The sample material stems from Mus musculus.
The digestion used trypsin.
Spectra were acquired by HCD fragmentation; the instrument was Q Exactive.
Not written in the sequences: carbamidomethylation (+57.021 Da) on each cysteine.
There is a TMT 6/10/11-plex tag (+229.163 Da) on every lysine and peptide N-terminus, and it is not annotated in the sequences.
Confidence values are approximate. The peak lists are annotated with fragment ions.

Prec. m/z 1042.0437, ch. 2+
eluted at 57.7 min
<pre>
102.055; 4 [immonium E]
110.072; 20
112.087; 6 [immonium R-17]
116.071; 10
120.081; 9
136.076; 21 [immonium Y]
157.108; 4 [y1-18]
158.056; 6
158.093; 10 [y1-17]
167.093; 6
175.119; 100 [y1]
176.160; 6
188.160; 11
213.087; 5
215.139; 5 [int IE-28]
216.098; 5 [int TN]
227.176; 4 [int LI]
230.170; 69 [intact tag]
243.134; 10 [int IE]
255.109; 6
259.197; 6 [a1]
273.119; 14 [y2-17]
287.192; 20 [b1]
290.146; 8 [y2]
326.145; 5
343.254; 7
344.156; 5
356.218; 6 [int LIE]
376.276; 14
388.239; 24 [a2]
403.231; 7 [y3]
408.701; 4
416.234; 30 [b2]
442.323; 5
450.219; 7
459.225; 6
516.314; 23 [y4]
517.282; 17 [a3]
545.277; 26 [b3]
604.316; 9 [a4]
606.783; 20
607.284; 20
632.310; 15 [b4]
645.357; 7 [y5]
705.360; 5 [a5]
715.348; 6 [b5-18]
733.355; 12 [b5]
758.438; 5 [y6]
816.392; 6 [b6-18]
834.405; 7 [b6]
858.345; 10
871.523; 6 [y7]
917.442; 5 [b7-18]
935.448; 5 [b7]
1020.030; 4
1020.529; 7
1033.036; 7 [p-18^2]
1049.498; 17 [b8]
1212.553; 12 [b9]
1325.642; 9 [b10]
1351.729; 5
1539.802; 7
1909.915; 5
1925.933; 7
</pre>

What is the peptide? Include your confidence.
GEESTTTNYLIELIDR
Conf.: 0.99
Close rivals: none

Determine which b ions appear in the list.
b1, b2, b3, b4, b5, b6, b7, b8, b9 and b10.

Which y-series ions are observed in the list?
y1, y2, y3, y4, y5, y6 and y7.

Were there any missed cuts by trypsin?
None were missed.